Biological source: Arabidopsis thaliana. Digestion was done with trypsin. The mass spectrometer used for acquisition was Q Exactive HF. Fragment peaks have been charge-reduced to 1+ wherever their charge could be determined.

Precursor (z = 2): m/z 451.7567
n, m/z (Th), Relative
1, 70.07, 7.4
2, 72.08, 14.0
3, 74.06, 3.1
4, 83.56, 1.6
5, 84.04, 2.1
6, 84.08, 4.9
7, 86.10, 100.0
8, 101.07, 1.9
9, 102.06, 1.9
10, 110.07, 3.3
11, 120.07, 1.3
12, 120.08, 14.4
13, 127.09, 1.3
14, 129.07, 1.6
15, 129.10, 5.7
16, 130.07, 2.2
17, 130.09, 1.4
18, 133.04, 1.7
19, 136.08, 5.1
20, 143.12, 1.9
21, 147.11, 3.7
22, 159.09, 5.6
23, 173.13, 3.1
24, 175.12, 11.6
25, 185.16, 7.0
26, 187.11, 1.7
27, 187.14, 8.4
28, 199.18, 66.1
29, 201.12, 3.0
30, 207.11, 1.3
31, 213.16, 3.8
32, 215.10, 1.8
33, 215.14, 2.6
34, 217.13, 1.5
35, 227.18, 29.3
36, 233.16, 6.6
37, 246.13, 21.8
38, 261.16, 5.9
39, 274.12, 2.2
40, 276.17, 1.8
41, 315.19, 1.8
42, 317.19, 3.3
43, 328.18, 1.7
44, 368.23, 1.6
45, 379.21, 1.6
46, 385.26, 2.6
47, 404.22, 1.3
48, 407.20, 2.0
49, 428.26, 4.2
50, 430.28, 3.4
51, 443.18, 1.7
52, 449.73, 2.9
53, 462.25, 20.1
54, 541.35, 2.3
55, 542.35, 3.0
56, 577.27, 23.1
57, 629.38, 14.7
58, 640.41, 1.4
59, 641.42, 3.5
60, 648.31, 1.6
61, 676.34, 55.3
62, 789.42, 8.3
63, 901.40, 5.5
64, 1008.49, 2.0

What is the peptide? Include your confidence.
LLVDWTR
Match confidence: almost certain, 99%

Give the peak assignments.
72.08: imm V, 74.06: imm T, 86.10: imm L/I, 159.09: imm W, 175.12: y1, 185.16: int. LV-28, 187.11: int. VD-28, 199.18: a2, 213.16: int. LV, 215.10: int. VD, 227.18: b2, 276.17: y2, 328.18: int. LVD, 462.25: y3, 577.27: y4, 676.34: y5, 789.42: y6

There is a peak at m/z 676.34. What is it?
That's y5 at m/z 676.34, in other words the last 5 residues (VDWTR), charge 1+.

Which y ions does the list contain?
y1, y2, y3, y4, y5 and y6.

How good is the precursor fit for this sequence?
By calculation the m/z is 451.7584, which means an error of -3.7 ppm.

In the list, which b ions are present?
b2.